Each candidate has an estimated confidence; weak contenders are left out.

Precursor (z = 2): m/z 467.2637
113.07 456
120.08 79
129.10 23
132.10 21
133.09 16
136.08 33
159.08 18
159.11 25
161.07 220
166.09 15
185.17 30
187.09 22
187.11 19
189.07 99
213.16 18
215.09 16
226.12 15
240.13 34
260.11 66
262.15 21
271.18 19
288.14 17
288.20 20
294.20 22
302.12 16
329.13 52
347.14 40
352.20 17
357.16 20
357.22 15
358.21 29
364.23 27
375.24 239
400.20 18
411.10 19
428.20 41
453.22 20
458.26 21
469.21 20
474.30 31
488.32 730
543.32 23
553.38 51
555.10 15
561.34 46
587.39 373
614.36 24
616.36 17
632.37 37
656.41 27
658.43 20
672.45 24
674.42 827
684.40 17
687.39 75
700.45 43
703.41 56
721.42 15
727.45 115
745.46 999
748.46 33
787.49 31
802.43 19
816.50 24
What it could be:
1. GMASVISRL [almost certain]
Protein match: Gamma-tubulin complex component 2 (TUBGCP2, Q9BSJ2); Protein positions: 851-859; Species: Homo sapiens
Fragment ions:
| m/z | ion |
|---|---|
| 132.10 | y1 |
| 159.08 | AS internal |
| 159.11 | SV-CO internal |
| 161.07 | a2 |
| 185.17 | VI-CO internal |
| 187.11 | SV internal |
| 189.07 | b2 |
| 213.16 | VI internal |
| 260.11 | b3 |
| 271.18 | y2-NH3 |
| 288.20 | y2 |
| 294.20 | y5^2 |
| 329.13 | b4-H2O |
| 347.14 | b4 |
| 357.22 | y3-H2O |
| 358.21 | y3-NH3 |
| 364.23 | y7-H2O^2 |
| 375.24 | y3 |
| 428.20 | b5-H2O |
| 458.26 | precursor-H2O^2 |
| 488.32 | y4 |
| 587.39 | y5 |
| 656.41 | y6-H2O |
| 674.42 | y6 |
| 727.45 | y7-H2O |
| 745.46 | y7 |
| 802.43 | b8 |

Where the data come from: Species of origin: Homo sapiens. Recorded for this sample: material: primary tumor tissue (colon); clinical group: colorectal adenocarcinoma; extract: HLA class I peptides (W6/32 immunoprecipitation). The samples were not digested with a protease. MS instrument: Orbitrap Ascend.